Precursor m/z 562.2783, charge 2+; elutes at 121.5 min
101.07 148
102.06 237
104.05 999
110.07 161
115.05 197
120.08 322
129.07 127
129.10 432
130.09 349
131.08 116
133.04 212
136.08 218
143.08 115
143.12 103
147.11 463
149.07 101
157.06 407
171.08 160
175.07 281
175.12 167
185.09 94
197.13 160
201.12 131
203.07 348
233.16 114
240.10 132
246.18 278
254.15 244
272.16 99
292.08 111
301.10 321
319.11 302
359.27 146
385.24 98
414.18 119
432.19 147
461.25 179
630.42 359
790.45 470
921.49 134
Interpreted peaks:
147.11 → y1
246.18 → y2
359.27 → y3
630.42 → y6
790.45 → y7
921.49 → y8
461.25 → y8^2
203.07 → b2
129.10 → y1-H2O
130.09 → y1-NH3
175.07 → a2
254.15 → internal GTL-H2O
272.16 → internal GTL
292.08 → internal MC[Carbamidomethyl]
301.10 → internal C[Carbamidomethyl]GT-H2O
319.11 → internal C[Carbamidomethyl]GT
385.24 → internal GTLI
432.19 → internal C[Carbamidomethyl]GTL
104.05 → immonium M
133.04 → immonium C(cam)
Peptide call: SDMC[Carbamidomethyl]GTLIVK (confident, 99%)
Molecular formula: C46H82N12O16S2
Error: +0.6 ppm
Matched intensity: 64%
Backbone bonds with an ion: 6 of 9
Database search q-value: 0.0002
Measured neutral mass: 1122.542 Da
Order taken from the database: S1-D2, G5-L7

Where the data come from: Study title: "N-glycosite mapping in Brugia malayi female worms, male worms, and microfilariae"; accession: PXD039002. Organism(s): Brugia malayi. Protease for the digest: trypsin. For these measurements the instrument was Q Exactive.